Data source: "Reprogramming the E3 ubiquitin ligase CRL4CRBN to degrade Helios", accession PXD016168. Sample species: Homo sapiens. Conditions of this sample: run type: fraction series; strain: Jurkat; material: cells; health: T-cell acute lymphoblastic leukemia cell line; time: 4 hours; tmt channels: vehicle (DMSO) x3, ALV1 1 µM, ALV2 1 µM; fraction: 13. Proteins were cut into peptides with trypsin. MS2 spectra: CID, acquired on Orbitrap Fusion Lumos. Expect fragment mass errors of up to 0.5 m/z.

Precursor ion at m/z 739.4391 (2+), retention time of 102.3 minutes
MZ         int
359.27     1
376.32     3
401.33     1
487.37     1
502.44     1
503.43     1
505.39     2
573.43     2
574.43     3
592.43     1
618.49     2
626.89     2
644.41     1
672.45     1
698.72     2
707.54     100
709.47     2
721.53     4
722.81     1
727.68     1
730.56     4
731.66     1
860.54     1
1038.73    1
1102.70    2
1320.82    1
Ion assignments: {"y1": 376.32, "y2": 505.39, "y3": 618.49, "b5": 860.54}
Candidate sequences:
1. (tmt)-EQM(ox)LLLEK(tmt) | 90%
Precursor error: +0.6 ppm
Backbone bonds with an ion: 3 of 7
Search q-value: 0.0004
From protein: HAUS augmin-like complex subunit 4 (HAUS4, Q9H6D7)
Residues: 222-229
Observed mass: 1476.864 Da